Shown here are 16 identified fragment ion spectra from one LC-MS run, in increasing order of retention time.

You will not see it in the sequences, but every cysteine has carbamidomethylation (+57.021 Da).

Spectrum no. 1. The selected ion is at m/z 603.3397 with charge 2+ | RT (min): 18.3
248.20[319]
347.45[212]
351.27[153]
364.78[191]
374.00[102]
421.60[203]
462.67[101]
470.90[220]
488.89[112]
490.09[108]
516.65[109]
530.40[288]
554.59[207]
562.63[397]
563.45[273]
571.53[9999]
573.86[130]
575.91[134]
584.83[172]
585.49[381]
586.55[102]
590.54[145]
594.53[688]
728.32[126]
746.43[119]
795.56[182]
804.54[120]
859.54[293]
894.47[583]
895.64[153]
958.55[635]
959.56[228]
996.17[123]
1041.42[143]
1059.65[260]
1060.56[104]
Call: RM[Oxidation]LNNTLVTK
Posterior probability: 0.90
Modified residues: oxidation on M2; Elemental formula: C50H92N16O16S; Theoretical neutral mass: 1204.6598 Da; Taxon: Trypanosoma brucei; Measured neutral mass: 1204.665 Da
Fragment ions: 248.20 y2+, 347.45 y3+, 746.43 b6+, 859.54 b7+, 958.55 b8+, 1059.65 b9+, 530.40 b9++, 594.53 prec-H2O++, 959.56 b8+ isotope, 1060.56 b9+ isotope

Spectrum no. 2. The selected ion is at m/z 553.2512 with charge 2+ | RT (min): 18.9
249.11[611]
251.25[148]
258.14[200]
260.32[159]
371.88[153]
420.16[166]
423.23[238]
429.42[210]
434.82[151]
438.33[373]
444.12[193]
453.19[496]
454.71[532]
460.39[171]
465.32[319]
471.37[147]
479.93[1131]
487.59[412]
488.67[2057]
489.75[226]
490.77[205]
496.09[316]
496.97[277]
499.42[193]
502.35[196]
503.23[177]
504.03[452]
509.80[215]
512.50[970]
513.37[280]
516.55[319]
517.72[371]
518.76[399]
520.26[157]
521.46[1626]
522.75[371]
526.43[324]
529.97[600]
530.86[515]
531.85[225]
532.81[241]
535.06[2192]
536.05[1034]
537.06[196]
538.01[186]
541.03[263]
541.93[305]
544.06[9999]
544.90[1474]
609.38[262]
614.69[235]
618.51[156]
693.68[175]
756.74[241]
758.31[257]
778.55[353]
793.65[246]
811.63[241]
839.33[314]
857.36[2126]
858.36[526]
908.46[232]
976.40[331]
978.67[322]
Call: TM[Oxidation]TM[Oxidation]ADLYK
Posterior probability: 0.99
Modified residues: oxidation on M2 and oxidation on M4; Elemental formula: C46H76N10O17S2; Theoretical neutral mass: 1104.4831 Da; Taxon: Trypanosoma brucei; Measured neutral mass: 1104.488 Da
Fragment ions: 423.23 y3+, 609.38 y5+, 857.36 y7+, 249.11 b2+, 839.33 y7-H2O+, 544.06 prec-H2O++, 858.36 y7+ isotope

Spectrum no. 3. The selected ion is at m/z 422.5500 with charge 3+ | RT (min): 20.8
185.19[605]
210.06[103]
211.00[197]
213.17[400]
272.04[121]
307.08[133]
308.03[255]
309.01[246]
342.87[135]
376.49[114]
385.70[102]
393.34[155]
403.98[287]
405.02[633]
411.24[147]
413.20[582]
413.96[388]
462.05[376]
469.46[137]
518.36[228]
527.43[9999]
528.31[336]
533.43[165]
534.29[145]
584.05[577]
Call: VIMDRDTYPR
Posterior probability: 0.99
Modified residues: none; Elemental formula: C54H88N16O17S; Theoretical neutral mass: 1264.6234 Da; Taxon: Trypanosoma brucei; Measured neutral mass: 1264.628 Da
Fragment ions: 462.05 y7++, 527.43 y8++, 584.05 y9++, 213.17 b2+, 185.19 a2+

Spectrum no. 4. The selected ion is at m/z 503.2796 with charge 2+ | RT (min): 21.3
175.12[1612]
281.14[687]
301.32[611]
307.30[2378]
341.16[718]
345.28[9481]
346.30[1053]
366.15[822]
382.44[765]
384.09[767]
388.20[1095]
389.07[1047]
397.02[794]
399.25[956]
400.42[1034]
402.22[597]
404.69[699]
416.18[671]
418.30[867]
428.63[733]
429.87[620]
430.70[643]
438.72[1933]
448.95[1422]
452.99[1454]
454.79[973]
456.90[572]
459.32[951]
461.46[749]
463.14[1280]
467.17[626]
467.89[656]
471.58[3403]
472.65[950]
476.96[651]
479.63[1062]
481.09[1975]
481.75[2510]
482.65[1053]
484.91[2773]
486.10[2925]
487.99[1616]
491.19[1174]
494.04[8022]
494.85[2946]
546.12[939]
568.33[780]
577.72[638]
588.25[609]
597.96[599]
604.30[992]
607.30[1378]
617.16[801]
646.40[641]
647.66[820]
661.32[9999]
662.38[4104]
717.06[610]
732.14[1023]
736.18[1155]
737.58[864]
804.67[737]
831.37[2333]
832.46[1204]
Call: IREFDAVR
Posterior probability: 0.98
Modified residues: none; Elemental formula: C44H72N14O13; Theoretical neutral mass: 1004.5403 Da; Taxon: Trypanosoma brucei; Measured neutral mass: 1004.545 Da
Fragment ions: 175.12 y1+, 345.28 y3+, 607.30 y5+, 399.25 b3+, 661.32 b5+, 831.37 b7+, 494.04 prec-H2O++, 662.38 b5+ isotope, 832.46 b7+ isotope

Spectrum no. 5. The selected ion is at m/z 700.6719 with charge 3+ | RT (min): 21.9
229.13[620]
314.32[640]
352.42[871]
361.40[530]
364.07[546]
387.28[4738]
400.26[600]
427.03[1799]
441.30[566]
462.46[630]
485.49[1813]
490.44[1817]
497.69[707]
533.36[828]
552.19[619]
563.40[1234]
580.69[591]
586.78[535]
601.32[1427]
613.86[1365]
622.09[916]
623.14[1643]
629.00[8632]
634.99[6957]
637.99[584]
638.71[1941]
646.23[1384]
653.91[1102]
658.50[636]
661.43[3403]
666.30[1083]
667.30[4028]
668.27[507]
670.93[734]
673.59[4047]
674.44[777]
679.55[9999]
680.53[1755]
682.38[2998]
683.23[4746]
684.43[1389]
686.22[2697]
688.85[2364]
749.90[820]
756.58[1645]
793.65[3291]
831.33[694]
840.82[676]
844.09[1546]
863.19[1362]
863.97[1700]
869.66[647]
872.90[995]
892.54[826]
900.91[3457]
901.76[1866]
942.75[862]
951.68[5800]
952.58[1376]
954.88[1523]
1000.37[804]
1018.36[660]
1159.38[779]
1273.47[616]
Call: TPTGGTAAHFAASM[Oxidation]GHVDTVR
Posterior probability: 0.99
Modified residues: oxidation on M14; Elemental formula: C88H138N28O30S; Theoretical neutral mass: 2098.9854 Da; Taxon: Trypanosoma brucei; Measured neutral mass: 2098.994 Da
Fragment ions: 490.44 y4+, 1159.38 y11+, 387.28 y11+++, 653.91 y12++, 793.65 y15++, 844.09 y16++, 872.90 y17++, 900.91 y18++, 601.32 y18+++, 951.68 y19++, 634.99 y19+++, 667.30 y20+++, 756.58 b16++, 462.46 b10-H2O++, 497.69 b11-H2O++, 533.36 b12-H2O++, 1000.37 y20++ or y9-NH3+

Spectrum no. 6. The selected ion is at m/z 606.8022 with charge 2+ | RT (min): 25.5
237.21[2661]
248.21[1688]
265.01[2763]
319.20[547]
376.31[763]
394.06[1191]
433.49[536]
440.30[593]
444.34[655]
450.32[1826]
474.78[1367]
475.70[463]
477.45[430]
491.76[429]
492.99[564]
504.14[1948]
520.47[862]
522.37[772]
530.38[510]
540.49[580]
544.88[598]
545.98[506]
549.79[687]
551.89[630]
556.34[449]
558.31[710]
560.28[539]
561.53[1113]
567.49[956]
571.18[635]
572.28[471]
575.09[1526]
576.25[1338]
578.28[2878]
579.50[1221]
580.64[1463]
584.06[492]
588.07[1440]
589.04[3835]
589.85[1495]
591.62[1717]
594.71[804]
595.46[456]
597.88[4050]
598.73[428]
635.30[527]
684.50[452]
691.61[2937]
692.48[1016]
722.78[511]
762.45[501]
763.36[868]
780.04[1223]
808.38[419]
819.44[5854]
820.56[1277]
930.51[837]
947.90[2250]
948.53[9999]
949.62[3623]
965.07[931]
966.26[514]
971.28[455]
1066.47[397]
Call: TYEGALQMATK
Posterior probability: 0.99
Modified residues: none; Elemental formula: C52H85N13O18S; Theoretical neutral mass: 1211.5856 Da; Taxon: Trypanosoma brucei; Measured neutral mass: 1211.590 Da
Fragment ions: 248.21 y2+, 319.20 y3+, 450.32 y4+, 578.28 y5+, 691.61 y6+, 762.45 y7+, 819.44 y8+, 948.53 y9+, 474.78 y9++, 556.34 y10++, 265.01 b2+, 394.06 b3+, 522.37 b5+, 635.30 b6+, 763.36 b7+, 1066.47 b10+, 560.28 y5-H2O+, 930.51 y9-H2O+, 376.31 b3-H2O+, 504.14 b5-H2O+, 237.21 a2+, 597.88 prec-H2O++, 692.48 y6+ isotope, 820.56 y8+ isotope, 949.62 y9+ isotope

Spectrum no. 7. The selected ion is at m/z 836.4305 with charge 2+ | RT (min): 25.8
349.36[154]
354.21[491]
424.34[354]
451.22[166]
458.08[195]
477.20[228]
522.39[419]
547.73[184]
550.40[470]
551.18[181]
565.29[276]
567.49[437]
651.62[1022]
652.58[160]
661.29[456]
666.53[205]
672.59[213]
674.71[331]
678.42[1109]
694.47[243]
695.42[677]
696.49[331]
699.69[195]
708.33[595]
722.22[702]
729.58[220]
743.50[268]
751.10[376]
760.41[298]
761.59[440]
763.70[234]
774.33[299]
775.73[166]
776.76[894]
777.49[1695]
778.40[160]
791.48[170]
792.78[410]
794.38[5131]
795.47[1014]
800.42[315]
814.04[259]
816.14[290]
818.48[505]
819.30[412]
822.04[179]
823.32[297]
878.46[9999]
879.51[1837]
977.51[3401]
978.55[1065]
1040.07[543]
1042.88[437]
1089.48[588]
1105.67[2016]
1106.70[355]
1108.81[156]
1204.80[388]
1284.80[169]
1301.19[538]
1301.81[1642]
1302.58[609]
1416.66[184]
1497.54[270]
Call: GGAANPVQVPSEQVYR
Posterior probability: 0.99
Modified residues: none; Elemental formula: C72H114N22O24; Theoretical neutral mass: 1670.8376 Da; Taxon: Trypanosoma brucei; Measured neutral mass: 1670.846 Da
Fragment ions: 565.29 y4+, 694.47 y5+, 878.46 y7+, 977.51 y8+, 1105.67 y9+, 1204.80 y10+, 1301.81 y11+, 651.62 y11++, 567.49 b7+, 695.42 b8+, 794.38 b9+, 354.21 b5-NH3+, 451.22 b6-NH3+, 550.40 b7-NH3+, 678.42 b8-NH3+, 777.49 b9-NH3+, 1089.48 b12-H2O+, 696.49 b8+ isotope, 778.40 b9-NH3+ isotope, 795.47 b9+ isotope, 879.51 y7+ isotope, 1106.70 y9+ isotope

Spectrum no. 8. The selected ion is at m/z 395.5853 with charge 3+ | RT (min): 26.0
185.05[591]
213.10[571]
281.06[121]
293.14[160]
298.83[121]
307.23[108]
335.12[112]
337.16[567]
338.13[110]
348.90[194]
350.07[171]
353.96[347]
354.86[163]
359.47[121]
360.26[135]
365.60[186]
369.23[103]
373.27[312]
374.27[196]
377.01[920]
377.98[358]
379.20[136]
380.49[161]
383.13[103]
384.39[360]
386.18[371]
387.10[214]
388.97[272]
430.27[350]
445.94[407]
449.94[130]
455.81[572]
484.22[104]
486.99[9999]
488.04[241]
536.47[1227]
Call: IVLIEVSQRK
Posterior probability: 0.90
Modified residues: none; Elemental formula: C53H97N15O15; Theoretical neutral mass: 1183.7289 Da; Taxon: Trypanosoma brucei; Measured neutral mass: 1183.734 Da
Fragment ions: 430.27 y7++, 486.99 y8++, 536.47 y9++, 213.10 b2+

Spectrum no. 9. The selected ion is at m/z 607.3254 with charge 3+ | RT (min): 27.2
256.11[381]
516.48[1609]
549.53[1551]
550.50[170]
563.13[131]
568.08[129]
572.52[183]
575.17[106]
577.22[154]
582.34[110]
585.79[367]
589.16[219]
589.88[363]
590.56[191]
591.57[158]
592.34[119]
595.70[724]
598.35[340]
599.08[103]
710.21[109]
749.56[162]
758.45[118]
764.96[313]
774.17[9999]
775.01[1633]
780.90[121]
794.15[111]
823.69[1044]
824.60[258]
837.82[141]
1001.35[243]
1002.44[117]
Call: SSVPSEHVETVLLHASK
Posterior probability: 0.90
Modified residues: none; Elemental formula: C79H130N22O27; Theoretical neutral mass: 1818.9476 Da; Taxon: Trypanosoma brucei; Measured neutral mass: 1818.954 Da
Fragment ions: 774.17 y14++, 516.48 y14+++, 823.69 y15++, 764.96 y14-H2O++, 256.11 b3-H2O+

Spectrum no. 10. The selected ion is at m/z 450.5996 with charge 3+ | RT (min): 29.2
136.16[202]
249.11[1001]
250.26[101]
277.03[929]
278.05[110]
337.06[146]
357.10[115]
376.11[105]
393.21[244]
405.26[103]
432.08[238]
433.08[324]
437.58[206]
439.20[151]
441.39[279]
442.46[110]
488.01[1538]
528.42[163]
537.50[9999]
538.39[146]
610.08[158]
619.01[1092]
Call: LYVTEAISGIKR
Posterior probability: 0.90
Modified residues: none; Elemental formula: C61H104N16O18; Theoretical neutral mass: 1348.7715 Da; Taxon: Trypanosoma brucei; Measured neutral mass: 1348.777 Da
Fragment ions: 437.58 y8++, 488.01 y9++, 537.50 y10++, 619.01 y11++, 277.03 b2+, 249.11 a2+ or y7+++, 136.16 immonium Y

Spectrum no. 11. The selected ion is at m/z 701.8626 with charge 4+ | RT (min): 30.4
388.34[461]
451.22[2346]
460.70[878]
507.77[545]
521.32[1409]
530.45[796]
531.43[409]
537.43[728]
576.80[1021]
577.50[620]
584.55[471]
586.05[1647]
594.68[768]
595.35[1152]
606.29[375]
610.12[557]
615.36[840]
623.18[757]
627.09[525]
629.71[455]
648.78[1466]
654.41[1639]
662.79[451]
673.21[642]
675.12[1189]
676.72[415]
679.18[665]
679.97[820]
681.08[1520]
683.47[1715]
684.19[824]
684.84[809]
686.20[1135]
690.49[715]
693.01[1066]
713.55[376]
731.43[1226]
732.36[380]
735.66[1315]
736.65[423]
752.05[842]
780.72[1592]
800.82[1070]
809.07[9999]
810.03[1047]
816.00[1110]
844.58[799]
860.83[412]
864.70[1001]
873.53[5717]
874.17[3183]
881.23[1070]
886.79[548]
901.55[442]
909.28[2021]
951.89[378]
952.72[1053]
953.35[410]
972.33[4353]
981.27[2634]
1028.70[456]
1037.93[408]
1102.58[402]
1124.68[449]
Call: KTASPVFIGSAEGGM[Oxidation]GIEELAQKQPDK
Posterior probability: 0.99
Modified residues: oxidation on M15; Elemental formula: C121H198N32O42S; Theoretical neutral mass: 2803.4062 Da; Taxon: Trypanosoma brucei; Measured neutral mass: 2803.421 Da
Fragment ions: 615.36 y5+, 752.05 y13++, 780.72 y14++, 809.07 y15++, 873.53 y16++, 909.28 y17++, 952.72 y18++, 981.27 y19++, 654.41 y19+++, 388.34 b4+, 731.43 b7+, 844.58 b8+, 901.55 b9+, 451.22 b9++, 530.45 b11++, 732.36 b7+ isotope

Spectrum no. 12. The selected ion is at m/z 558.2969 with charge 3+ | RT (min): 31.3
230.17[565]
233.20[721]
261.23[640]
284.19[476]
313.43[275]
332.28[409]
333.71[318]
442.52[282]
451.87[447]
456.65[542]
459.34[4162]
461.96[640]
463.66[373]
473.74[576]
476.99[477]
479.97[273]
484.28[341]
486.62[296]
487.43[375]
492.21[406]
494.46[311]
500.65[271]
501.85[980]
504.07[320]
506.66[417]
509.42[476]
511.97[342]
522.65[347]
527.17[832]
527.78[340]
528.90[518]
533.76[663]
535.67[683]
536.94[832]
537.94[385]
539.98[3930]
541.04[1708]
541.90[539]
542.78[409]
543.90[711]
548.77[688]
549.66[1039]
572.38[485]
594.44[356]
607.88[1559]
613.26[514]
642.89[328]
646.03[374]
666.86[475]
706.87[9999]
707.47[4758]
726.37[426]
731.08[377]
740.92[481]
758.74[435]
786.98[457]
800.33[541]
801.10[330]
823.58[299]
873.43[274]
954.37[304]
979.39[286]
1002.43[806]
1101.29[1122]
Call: FIFQHAEEVIPSGAK
Posterior probability: 0.90
Modified residues: none; Elemental formula: C78H117N19O22; Theoretical neutral mass: 1671.8621 Da; Taxon: Trypanosoma brucei; Measured neutral mass: 1671.869 Da
Fragment ions: 459.34 y5+, 572.38 y6+, 800.33 y8+, 706.87 y13++, 261.23 b2+, 873.43 b7+, 1002.43 b8+, 501.85 b8++, 1101.29 b9+, 607.88 b10++, 726.37 b6-H2O+, 233.20 a2+

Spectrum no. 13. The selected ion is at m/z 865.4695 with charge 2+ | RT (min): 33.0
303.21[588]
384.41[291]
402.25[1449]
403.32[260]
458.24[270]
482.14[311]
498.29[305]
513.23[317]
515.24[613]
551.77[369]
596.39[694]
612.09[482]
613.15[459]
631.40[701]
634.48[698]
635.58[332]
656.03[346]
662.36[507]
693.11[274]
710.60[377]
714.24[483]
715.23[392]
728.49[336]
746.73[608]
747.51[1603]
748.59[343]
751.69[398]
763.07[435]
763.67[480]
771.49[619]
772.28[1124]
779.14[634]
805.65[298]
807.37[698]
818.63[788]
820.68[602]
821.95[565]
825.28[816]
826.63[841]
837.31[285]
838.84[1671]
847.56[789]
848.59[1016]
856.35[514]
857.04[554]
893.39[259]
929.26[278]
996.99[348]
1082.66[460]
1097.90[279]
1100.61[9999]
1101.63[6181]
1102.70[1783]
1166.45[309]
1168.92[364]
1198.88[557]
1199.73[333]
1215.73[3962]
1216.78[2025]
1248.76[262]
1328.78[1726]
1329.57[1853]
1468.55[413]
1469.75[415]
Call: STNVIDPQKLWSVSR
Posterior probability: 0.99
Modified residues: none; Elemental formula: C76H124N22O24; Theoretical neutral mass: 1728.9159 Da; Taxon: Trypanosoma brucei; Measured neutral mass: 1728.924 Da
Fragment ions: 634.48 y5+, 747.51 y6+, 1100.61 y9+, 1215.73 y10+, 1328.78 y11+, 771.49 y13++, 821.95 y14++, 303.21 b3+, 402.25 b4+, 515.24 b5+, 1082.66 y9-H2O+, 498.29 b5-NH3+, 403.32 b4+ isotope, 635.58 y5+ isotope, 748.59 y6+ isotope, 1101.63 y9+ isotope, 1216.78 y10+ isotope

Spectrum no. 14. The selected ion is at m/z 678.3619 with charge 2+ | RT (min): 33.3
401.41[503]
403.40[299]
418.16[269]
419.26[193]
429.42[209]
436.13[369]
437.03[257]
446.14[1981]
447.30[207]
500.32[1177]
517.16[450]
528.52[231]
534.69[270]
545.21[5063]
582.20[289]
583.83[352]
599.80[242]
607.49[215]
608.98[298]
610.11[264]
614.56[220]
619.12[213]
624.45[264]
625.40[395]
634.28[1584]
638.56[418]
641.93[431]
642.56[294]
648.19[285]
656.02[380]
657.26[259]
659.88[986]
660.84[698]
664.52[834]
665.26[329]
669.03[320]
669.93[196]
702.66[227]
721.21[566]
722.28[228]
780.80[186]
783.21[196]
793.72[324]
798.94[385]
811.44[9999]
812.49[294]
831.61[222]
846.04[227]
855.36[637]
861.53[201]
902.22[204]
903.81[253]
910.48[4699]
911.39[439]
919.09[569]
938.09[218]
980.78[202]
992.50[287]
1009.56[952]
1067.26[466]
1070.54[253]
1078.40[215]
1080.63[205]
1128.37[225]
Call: GAFAVVPYNYVR
Posterior probability: 0.99
Modified residues: none; Elemental formula: C65H94N16O16; Theoretical neutral mass: 1354.7034 Da; Taxon: Trypanosoma brucei; Measured neutral mass: 1354.709 Da
Fragment ions: 811.44 y6+, 910.48 y7+, 1009.56 y8+, 1080.63 y9+, 446.14 b5+, 545.21 b6+, 992.50 y8-NH3+, 418.16 a5+, 447.30 b5+ isotope, 812.49 y6+ isotope, 911.39 y7+ isotope

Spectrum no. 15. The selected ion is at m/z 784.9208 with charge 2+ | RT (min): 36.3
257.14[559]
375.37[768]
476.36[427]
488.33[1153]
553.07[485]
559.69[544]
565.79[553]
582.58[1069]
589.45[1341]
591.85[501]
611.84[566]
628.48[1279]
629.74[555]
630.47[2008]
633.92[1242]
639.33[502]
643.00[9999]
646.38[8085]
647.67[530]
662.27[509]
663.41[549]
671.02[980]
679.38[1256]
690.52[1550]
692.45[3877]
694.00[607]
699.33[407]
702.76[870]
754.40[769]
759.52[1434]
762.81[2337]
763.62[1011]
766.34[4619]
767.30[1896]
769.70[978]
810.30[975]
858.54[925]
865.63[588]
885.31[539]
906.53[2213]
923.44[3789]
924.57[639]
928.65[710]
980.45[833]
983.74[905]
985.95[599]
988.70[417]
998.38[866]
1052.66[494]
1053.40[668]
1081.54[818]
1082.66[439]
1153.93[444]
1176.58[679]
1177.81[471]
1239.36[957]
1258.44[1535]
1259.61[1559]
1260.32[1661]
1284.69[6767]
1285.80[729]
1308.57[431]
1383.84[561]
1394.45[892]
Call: ANVPAEEVLGTLAER
Posterior probability: 0.99
Modified residues: none; Elemental formula: C67H113N19O24; Theoretical neutral mass: 1567.8206 Da; Taxon: Trypanosoma brucei; Measured neutral mass: 1567.827 Da
Fragment ions: 375.37 y3+, 488.33 y4+, 589.45 y5+, 646.38 y6+, 759.52 y7+, 858.54 y8+, 1284.69 y12+, 643.00 y12++, 1383.84 y13+, 692.45 y13++, 810.30 b8+, 923.44 b9+, 980.45 b10+, 1081.54 b11+, 628.48 y6-H2O+, 633.92 y12-H2O++, 906.53 b9-NH3+, 1176.58 b12-H2O+, 257.14 a3+, 924.57 b9+ isotope, 1082.66 b11+ isotope, 1285.80 y12+ isotope

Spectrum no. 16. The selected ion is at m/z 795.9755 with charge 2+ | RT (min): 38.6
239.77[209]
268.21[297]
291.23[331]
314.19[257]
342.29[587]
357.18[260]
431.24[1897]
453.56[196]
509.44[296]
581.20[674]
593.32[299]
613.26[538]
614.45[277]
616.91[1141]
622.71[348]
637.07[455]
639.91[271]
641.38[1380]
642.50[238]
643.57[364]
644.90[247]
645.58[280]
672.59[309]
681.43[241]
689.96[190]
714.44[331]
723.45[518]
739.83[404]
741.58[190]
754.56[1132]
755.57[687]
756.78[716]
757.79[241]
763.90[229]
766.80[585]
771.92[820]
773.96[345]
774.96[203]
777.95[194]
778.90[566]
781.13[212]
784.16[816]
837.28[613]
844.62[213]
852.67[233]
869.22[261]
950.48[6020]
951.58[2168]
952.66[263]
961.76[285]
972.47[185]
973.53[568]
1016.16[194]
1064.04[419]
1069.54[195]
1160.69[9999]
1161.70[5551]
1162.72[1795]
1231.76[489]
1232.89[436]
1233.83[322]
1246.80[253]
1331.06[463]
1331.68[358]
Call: YPVAPLPVPIAAGLGR
Posterior probability: 0.99
Modified residues: none; Elemental formula: C76H123N19O18; Theoretical neutral mass: 1589.9293 Da; Taxon: Trypanosoma brucei; Measured neutral mass: 1589.936 Da
Fragment ions: 754.56 y8+, 950.48 y10+, 1160.69 y12+, 1231.76 y13+, 714.44 y15++, 431.24 b4+, 641.38 b6+, 1246.80 b13+, 342.29 b3-H2O+, 613.26 a6+, 642.50 b6+ isotope, 755.57 y8+ isotope, 951.58 y10+ isotope, 1161.70 y12+ isotope, 1232.89 y13+ isotope

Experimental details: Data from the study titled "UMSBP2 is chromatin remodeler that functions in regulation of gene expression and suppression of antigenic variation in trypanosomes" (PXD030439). The analysed material came from Trypanosoma brucei. Cell lysate passed over TbUMSBP2 affinity column; high-salt eluates separated by SDS-PAGE, bands excised and trypsin-digested; peptides analysed by LC-MS/MS on LTQ Orbitrap. Experimental condition: material: cell lysate; treatment: affinity pull-down with TbUMSBP2 bait; extract: high-salt eluate, SDS-PAGE gel band, tryptic digest. The protease here was trypsin. Spectra were recorded on LTQ Orbitrap using CID fragmentation. MS2 resolution: low (0.5 m/z tolerance).